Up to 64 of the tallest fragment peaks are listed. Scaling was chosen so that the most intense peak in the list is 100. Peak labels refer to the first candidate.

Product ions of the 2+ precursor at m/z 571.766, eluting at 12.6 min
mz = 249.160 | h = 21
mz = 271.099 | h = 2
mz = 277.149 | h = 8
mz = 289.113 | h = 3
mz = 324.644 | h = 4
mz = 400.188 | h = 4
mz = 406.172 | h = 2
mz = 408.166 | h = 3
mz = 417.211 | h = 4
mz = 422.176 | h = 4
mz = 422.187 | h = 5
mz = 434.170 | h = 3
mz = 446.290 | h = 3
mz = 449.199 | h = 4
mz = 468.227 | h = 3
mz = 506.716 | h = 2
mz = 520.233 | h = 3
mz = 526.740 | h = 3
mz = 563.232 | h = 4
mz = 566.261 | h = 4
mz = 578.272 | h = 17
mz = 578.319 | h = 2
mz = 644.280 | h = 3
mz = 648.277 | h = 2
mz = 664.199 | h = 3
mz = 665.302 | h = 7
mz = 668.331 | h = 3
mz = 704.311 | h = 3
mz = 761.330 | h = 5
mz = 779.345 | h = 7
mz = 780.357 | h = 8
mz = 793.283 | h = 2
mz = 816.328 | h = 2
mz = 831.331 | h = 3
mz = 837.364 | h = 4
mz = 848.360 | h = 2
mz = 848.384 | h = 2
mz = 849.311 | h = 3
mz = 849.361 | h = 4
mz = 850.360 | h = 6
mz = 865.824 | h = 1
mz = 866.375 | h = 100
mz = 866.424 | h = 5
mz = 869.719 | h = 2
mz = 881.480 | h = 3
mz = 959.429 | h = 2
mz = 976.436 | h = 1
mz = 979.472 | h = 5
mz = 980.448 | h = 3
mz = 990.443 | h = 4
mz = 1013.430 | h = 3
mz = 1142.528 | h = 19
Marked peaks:
| m/z | ion |
|---|---|
| 866.38 | y8 |
| 249.16 | a2 |
| 1142.53 | parent |
| 578.27 | y5 |
| 277.15 | b2 |
| 665.30 | y6 |
| 779.35 | y7 |
| 422.19 | y3 |
| 979.47 | y9 |
| 761.33 | y7-H2O |
| 849.36 | y8-NH3 |
| 324.64 | y6-NH3++ |
| 289.11 | int SNS |
| 704.31 | b7-NH3 |
| 648.28 | y6-NH3 |
| 848.36 | y8-H2O |
Putative peptide: YISNSGVC(cam)SR 0.99
Formula: C46H75N15O17S
Theoretical neutral mass: 1141.5186 Da
Share of listed intensity explained: 65%
Measured neutral mass: 1141.517 Da
Order not shown by the fragments: G6-V7, C8-R10

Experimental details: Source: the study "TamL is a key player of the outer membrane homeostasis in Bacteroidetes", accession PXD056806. Derived from Flavobacterium johnsoniae. Experimental condition: medium: CYE medium. Proteolytic enzyme: trypsin. The data come from timsTOF Pro.